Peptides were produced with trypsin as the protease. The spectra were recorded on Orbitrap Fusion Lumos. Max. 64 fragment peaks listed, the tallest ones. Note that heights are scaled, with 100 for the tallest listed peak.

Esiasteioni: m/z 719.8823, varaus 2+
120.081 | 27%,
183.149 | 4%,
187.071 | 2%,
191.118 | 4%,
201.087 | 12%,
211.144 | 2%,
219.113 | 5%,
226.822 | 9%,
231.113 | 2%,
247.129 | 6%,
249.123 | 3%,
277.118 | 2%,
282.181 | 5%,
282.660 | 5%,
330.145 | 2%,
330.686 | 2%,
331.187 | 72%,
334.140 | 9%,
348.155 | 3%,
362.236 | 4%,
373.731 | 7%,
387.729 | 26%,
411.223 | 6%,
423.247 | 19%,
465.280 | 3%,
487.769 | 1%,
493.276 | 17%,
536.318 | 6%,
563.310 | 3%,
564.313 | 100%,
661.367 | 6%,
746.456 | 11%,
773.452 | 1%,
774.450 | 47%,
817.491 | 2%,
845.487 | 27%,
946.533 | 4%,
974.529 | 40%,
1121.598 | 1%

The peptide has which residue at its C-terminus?
L/I, that is, leucine or isoleucine.

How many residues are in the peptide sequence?
Peptide length = 11 residues.

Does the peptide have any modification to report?
Affirmative: a TMTpro tag on the N-terminus.

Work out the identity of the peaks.
y2 +DL (247.129); b1 +(+304.21)-G (362.236); b2 +M (493.276); b3 +A (564.313); b4 +P (661.367); b5 +I (774.450); b6 +A (845.487); b7 +E (974.529); b8 +F (1121.598); a2 (465.280); a3 (536.318); a5 (746.456); a6 (817.491); a7 (946.533); int. PI-CO (183.149); int. AD (187.071); int. FA-CO (191.118); int. AE (201.087); int. PI (211.144); int. FA (219.113); int. EF-CO (249.123); int. EF (277.118); int. API (282.181); int. AEF-H2O (330.145); int. FAD (334.140); int. AEF (348.155); int. PIAE (411.223); imm. F (120.081)

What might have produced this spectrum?
(+304.21)-GMAPIAEFADL
Probability correct: 0.99

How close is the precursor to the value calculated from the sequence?
The m/z should be 719.8822 in theory, so the error is +0.1 ppm.